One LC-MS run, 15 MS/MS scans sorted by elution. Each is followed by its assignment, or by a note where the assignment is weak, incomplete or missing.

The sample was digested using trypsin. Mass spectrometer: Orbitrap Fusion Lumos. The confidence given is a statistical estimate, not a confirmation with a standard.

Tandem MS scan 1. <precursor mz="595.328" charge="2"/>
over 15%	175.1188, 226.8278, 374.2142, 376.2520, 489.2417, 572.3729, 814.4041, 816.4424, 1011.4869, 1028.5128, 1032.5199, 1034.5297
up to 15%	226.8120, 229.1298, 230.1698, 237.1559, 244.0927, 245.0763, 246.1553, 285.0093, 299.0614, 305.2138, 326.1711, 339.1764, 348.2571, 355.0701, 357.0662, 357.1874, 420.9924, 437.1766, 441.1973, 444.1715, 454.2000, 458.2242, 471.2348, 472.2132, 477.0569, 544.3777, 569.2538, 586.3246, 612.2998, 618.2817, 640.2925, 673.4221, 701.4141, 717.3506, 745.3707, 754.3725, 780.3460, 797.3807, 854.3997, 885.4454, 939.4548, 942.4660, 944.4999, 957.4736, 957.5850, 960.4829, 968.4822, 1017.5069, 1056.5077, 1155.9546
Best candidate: (tmtpro)-APVEDQAR
Match confidence: 99%
Not ruled out: none found
Peaks accounted for: [(175.1188, "y1"), (246.1553, "y2"), (374.2142, "y3"), (489.2417, "y4"), (618.2817, "y5"), (717.3506, "y6"), (814.4041, "y7"), (376.2520, "b1"), (572.3729, "b3"), (701.4141, "b4"), (816.4424, "b5"), (944.4999, "b6"), (229.1298, "y2-NH3"), (357.1874, "y3-NH3"), (471.2348, "y4-H2O"), (472.2132, "y4-NH3"), (797.3807, "y7-NH3"), (348.2571, "a1"), (544.3777, "a3"), (673.4221, "a4"), (586.3246, "precursor-H2O^2"), (244.0927, "internal DQ"), (245.0763, "internal ED"), (326.1711, "internal PVE"), (441.1973, "internal PVED"), (444.1715, "internal EDQA"), (569.2538, "internal PVEDQ"), (640.2925, "internal PVEDQA"), (305.2138, "intact tag")]

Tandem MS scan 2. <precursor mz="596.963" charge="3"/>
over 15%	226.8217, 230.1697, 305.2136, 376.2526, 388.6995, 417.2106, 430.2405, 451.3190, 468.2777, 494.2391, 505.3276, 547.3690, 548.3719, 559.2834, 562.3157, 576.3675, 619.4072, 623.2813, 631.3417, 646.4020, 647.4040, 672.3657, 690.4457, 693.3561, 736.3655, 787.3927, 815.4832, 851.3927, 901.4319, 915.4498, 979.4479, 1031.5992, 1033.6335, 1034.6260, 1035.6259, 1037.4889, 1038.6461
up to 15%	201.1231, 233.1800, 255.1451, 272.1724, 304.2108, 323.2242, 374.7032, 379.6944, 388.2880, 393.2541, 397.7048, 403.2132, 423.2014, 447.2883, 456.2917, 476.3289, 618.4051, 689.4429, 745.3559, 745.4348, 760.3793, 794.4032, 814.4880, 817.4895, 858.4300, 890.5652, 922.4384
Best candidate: (tmtpro)-YYEQNDESALPR
Match confidence: 90%
Not ruled out: none found
Peaks accounted for: [(272.1724, "y2"), (456.2917, "y4"), (672.3657, "y6"), (787.3927, "y7"), (901.4319, "y8"), (468.2777, "b1"), (631.3417, "b2"), (760.3793, "b3"), (255.1451, "y2-NH3"), (305.2136, "intact tag")]

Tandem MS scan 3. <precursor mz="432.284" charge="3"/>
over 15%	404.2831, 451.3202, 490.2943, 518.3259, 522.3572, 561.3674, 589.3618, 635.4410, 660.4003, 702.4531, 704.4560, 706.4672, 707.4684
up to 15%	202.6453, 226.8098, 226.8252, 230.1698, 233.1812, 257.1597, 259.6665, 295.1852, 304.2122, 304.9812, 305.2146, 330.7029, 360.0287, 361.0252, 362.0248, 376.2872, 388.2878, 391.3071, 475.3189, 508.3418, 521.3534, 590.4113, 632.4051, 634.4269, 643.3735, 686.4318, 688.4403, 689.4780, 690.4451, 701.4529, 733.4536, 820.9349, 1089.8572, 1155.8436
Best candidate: (tmtpro)-VNAALAK(tmtpro)
Match confidence: 99%
Not ruled out: none found
Peaks accounted for: [(451.3202, "y1"), (522.3572, "y2"), (635.4410, "y3"), (404.2831, "b1"), (518.3259, "b2"), (589.3618, "b3"), (660.4003, "b4"), (643.3735, "b4-NH3"), (376.2872, "a1"), (561.3674, "a3"), (632.4051, "a4"), (305.2146, "intact tag")]

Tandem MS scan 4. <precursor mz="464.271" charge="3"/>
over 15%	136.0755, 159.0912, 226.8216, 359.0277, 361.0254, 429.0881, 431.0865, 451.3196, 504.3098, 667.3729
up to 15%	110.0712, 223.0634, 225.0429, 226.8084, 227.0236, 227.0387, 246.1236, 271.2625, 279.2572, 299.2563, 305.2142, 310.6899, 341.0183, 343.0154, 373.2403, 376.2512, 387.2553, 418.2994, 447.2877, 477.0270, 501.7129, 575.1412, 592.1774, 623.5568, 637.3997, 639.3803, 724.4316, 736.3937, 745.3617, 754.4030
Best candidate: (tmtpro)-AAGYSWK(tmtpro)
Match confidence: 99%
Not ruled out: none found
Peaks accounted for: [(451.3196, "y1"), (637.3997, "y2"), (724.4316, "y3"), (376.2512, "b1"), (447.2877, "b2"), (504.3098, "b3"), (667.3729, "b4"), (754.4030, "b5"), (310.6899, "y2-NH3^2"), (736.3937, "b5-H2O"), (639.3803, "a4"), (136.0755, "imm(Y)"), (159.0912, "imm(W)"), (305.2142, "intact tag")]

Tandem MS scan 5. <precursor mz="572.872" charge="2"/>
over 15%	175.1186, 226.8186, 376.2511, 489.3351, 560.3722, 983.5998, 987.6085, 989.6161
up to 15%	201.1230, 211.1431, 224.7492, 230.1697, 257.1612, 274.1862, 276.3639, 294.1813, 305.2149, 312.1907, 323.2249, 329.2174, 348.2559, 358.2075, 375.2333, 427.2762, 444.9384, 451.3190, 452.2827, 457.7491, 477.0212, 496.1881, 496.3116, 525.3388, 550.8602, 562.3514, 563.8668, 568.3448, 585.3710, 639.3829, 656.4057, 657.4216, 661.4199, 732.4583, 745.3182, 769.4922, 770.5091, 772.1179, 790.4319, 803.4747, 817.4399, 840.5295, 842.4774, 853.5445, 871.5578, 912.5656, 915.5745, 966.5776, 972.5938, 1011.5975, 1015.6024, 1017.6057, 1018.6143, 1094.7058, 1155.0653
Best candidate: (tmtpro)-AIAPLTVR
Match confidence: 99%
Not ruled out: none found
Peaks accounted for: [(175.1186, "y1"), (274.1862, "y2"), (375.2333, "y3"), (585.3710, "y5"), (656.4057, "y6"), (769.4922, "y7"), (376.2511, "b1"), (489.3351, "b2"), (560.3722, "b3"), (657.4216, "b4"), (770.5091, "b5"), (871.5578, "b6"), (257.1612, "y2-NH3"), (358.2075, "y3-NH3"), (568.3448, "y5-NH3"), (639.3829, "y6-NH3"), (853.5445, "b6-H2O"), (348.2559, "a1"), (563.8668, "precursor-H2O^2"), (294.1813, "internal PLT-H2O"), (312.1907, "internal PLT"), (305.2149, "intact tag")]

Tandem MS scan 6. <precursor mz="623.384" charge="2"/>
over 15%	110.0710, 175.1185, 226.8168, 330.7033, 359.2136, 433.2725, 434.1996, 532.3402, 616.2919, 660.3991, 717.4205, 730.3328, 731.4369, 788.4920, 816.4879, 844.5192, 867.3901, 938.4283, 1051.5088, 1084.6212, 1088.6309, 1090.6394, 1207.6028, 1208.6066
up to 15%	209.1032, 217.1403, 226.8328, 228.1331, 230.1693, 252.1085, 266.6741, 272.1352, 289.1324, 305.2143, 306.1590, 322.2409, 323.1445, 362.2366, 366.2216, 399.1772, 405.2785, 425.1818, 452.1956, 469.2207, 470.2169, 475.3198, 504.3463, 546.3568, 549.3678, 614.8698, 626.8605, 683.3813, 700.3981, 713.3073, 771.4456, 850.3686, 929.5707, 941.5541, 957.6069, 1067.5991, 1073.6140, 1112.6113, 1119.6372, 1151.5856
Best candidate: (tmtpro)-GIANALLNR
Match confidence: 90%
Not ruled out: none found
Peaks accounted for: [(175.1185, "y1"), (771.4456, "y7"), (362.2366, "b1"), (475.3198, "b2"), (546.3568, "b3"), (660.3991, "b4"), (731.4369, "b5"), (844.5192, "b6"), (957.6069, "b7"), (272.1352, "y2-NH3"), (683.3813, "y6-NH3"), (614.8698, "precursor-NH3^2"), (305.2143, "intact tag")]
Probably co-isolated: (tmtpro)-QVQGVLAHNFYMR, charge 3, m/z 623.00; its peaks: y2 306.1590, y3 469.2207, b2 532.3402, y4 616.2919, b4 717.4205, y5 730.3328, b5 816.4879, y6 867.3901, b6 929.5707, y7 938.4283, y8 1051.5088, y10 1207.6028

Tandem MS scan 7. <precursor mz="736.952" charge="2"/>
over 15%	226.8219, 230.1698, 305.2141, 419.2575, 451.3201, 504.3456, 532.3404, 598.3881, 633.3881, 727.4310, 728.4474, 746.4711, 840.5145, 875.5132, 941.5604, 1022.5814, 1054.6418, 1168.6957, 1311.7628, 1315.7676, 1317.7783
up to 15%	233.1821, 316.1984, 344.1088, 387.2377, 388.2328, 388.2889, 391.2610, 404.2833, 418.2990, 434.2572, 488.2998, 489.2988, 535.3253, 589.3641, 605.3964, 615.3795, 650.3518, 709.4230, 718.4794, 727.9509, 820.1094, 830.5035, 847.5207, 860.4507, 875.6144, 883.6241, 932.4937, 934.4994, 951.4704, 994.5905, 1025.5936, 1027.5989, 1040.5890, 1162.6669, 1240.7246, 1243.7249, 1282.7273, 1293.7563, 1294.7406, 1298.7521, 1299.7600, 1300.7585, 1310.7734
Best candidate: (tmtpro)-NLTIEFK(tmtpro)
Match confidence: 99%
Not ruled out: none found
Peaks accounted for: [(451.3201, "y1"), (598.3881, "y2"), (727.4310, "y3"), (840.5145, "y4"), (941.5604, "y5"), (1054.6418, "y6"), (419.2575, "b1"), (532.3404, "b2"), (633.3881, "b3"), (746.4711, "b4"), (875.5132, "b5"), (1022.5814, "b6"), (709.4230, "y3-H2O"), (615.3795, "b3-H2O"), (391.2610, "a1"), (504.3456, "a2"), (605.3964, "a3"), (718.4794, "a4"), (847.5207, "a5"), (994.5905, "a6"), (727.9509, "precursor-H2O^2"), (305.2141, "intact tag")]

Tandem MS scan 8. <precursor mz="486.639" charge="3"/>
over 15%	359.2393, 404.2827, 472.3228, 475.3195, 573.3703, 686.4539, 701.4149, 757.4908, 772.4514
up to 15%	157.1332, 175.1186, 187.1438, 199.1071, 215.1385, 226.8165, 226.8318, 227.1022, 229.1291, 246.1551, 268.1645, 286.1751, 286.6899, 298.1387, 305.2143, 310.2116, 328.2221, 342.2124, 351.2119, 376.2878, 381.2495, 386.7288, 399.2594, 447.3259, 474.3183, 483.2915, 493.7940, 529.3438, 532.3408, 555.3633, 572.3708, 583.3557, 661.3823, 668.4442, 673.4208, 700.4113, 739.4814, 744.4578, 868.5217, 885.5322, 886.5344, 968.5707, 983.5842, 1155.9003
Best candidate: (tmtpro)-VAPEALTLLAR
Match confidence: 99%
Not ruled out: none found
Peaks accounted for: [(175.1186, "y1"), (246.1551, "y2"), (359.2393, "y3"), (472.3228, "y4"), (573.3703, "y5"), (686.4539, "y6"), (757.4908, "y7"), (886.5344, "y8"), (983.5842, "y9"), (404.2827, "b1"), (475.3195, "b2"), (572.3708, "b3"), (701.4149, "b4"), (772.4514, "b5"), (885.5322, "b6"), (229.1291, "y2-NH3"), (342.2124, "y3-NH3"), (555.3633, "y5-H2O"), (668.4442, "y6-H2O"), (739.4814, "y7-H2O"), (868.5217, "y8-H2O"), (483.2915, "y9-H2O^2"), (968.5707, "b7-H2O"), (376.2878, "a1"), (447.3259, "a2"), (673.4208, "a4"), (744.4578, "a5"), (187.1438, "internal LT-CO"), (199.1071, "internal PE-CO"), (215.1385, "internal LT"), (227.1022, "internal PE"), (268.1645, "internal ALT-H2O"), (286.1751, "internal ALT"), (298.1387, "internal APE"), (310.2116, "internal LTL-H2O"), (328.2221, "internal LTL"), (399.2594, "internal ALTL"), (305.2143, "intact tag")]

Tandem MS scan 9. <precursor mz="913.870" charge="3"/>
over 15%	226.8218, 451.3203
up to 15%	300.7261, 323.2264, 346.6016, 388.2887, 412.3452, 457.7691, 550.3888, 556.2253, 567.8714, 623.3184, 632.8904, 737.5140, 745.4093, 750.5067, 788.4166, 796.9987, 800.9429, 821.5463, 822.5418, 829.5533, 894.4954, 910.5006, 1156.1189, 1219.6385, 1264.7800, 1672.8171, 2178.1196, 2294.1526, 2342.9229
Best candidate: (tmtpro)-K(tmtpro)PWIMPDEVDVATVVK(tmtpro)
Match confidence: 90%
Not ruled out: none found
Peaks accounted for: [(451.3203, "y1"), (550.3888, "y2"), (750.5067, "y4"), (821.5463, "y5"), (737.5140, "b1"), (1264.7800, "b5"), (632.8904, "b5^2"), (910.5006, "b10^2"), (556.2253, "internal PDEVD")]

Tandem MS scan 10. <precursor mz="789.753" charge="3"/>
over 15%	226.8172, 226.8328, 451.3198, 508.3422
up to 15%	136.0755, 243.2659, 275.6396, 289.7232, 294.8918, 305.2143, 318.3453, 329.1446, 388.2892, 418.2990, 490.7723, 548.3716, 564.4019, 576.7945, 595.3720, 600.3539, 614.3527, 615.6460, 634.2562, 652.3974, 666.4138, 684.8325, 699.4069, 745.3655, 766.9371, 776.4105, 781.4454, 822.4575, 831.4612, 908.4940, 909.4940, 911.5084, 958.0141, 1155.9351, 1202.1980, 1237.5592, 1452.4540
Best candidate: (tmtpro)-FSLEQAGDAYALMASGK(tmtpro)
Match confidence: 90%
Not ruled out: none found
Peaks accounted for: [(451.3198, "y1"), (508.3422, "y2"), (595.3720, "y3"), (666.4138, "y4"), (652.3974, "b3"), (781.4454, "b4"), (909.4940, "b5"), (329.1446, "internal EQA"), (136.0755, "imm(Y)"), (305.2143, "intact tag")]

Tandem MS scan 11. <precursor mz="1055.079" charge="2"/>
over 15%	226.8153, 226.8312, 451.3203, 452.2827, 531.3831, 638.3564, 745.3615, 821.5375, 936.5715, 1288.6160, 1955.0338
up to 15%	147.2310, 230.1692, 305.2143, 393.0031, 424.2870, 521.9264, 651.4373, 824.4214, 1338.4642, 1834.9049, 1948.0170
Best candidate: (tmtpro)-FWGEYSVDGLTVK(tmtpro)
Match confidence: 99%
Not ruled out: none found
Peaks accounted for: [(451.3203, "y1"), (651.4373, "y3"), (821.5375, "y5"), (936.5715, "y6"), (452.2827, "b1"), (638.3564, "b2"), (824.4214, "b4"), (1288.6160, "b8"), (424.2870, "a1"), (305.2143, "intact tag")]

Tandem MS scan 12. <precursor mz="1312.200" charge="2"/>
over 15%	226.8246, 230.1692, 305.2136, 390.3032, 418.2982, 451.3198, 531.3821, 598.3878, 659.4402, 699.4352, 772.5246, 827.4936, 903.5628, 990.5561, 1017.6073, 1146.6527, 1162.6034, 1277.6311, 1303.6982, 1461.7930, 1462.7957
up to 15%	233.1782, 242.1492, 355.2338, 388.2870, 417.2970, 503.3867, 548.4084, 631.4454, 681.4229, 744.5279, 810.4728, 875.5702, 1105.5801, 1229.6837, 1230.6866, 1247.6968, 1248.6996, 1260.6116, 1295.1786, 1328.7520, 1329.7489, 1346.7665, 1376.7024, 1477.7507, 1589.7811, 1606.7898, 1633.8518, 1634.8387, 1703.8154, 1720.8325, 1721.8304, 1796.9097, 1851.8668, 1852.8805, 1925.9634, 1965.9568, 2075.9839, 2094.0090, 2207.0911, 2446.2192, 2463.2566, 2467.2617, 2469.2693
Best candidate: (tmtpro)-LIQLMNETVDGDYQTFK(tmtpro)
Match confidence: 99%
Not ruled out: none found
Peaks accounted for: [(451.3198, "y1"), (598.3878, "y2"), (699.4352, "y3"), (827.4936, "y4"), (990.5561, "y5"), (1105.5801, "y6"), (1162.6034, "y7"), (1277.6311, "y8"), (1376.7024, "y9"), (1477.7507, "y10"), (1606.7898, "y11"), (1720.8325, "y12"), (1851.8668, "y13"), (418.2982, "b1"), (531.3821, "b2"), (659.4402, "b3"), (772.5246, "b4"), (903.5628, "b5"), (1017.6073, "b6"), (1146.6527, "b7"), (1247.6968, "b8"), (1346.7665, "b9"), (1461.7930, "b10"), (1633.8518, "b12"), (1796.9097, "b13"), (681.4229, "y3-H2O"), (810.4728, "y4-NH3"), (1260.6116, "y8-NH3"), (1703.8154, "y12-NH3"), (2075.9839, "y15-NH3"), (1229.6837, "b8-H2O"), (1328.7520, "b9-H2O"), (1329.7489, "b9-NH3"), (390.3032, "a1"), (503.3867, "a2"), (631.4454, "a3"), (744.5279, "a4"), (875.5702, "a5"), (242.1492, "internal IQ"), (355.2338, "internal IQL"), (305.2136, "intact tag"), (1230.6866, "b8-H2O isotope"), (1248.6996, "b8 isotope"), (1462.7957, "b10 isotope"), (1852.8805, "y13 isotope")]

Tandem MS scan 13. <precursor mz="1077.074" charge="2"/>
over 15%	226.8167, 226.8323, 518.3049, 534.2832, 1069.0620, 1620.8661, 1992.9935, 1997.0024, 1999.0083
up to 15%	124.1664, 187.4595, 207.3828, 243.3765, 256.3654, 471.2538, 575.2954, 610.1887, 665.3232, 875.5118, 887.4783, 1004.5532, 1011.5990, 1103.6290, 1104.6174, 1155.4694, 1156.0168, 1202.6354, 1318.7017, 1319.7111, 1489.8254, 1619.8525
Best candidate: (tmtpro)-NDMGLTNVEIMIPFVR
Match confidence: 90%
Not ruled out: none found
Peaks accounted for: [(518.3049, "y4"), (875.5118, "y7"), (1004.5532, "y8"), (1103.6290, "y9"), (1318.7017, "y11"), (1619.8525, "y14"), (534.2832, "b2"), (665.3232, "b3")]

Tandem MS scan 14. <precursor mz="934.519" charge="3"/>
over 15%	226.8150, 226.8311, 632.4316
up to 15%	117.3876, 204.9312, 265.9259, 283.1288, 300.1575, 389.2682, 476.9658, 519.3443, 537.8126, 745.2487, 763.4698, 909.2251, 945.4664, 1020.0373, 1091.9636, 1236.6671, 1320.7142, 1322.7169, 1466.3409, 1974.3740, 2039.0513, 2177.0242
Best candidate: (tmtpro)-TIIMPVDVFEMELSDK(tmtpro)AVR
Match confidence: 60%
Not ruled out: none found
Peaks accounted for: [(389.2682, "y4^2"), (2039.0513, "y15"), (1020.0373, "y15^2"), (519.3443, "b2"), (632.4316, "b3"), (763.4698, "b4")]

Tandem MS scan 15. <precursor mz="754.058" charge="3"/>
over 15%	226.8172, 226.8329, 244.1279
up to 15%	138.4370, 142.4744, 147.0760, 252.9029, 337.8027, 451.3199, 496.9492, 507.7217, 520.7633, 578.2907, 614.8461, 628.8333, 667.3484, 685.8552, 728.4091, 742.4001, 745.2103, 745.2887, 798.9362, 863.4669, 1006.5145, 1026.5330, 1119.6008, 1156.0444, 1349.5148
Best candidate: (tmtpro)-GELMAEALHNLLQEYPQ
Match confidence: 99%
Not ruled out: none found
Peaks accounted for: [(147.0760, "y1"), (244.1279, "y2"), (1006.5145, "b7"), (1119.6008, "b8"), (628.8333, "b9^2"), (685.8552, "b10^2"), (742.4001, "b11^2"), (798.9362, "b12^2")]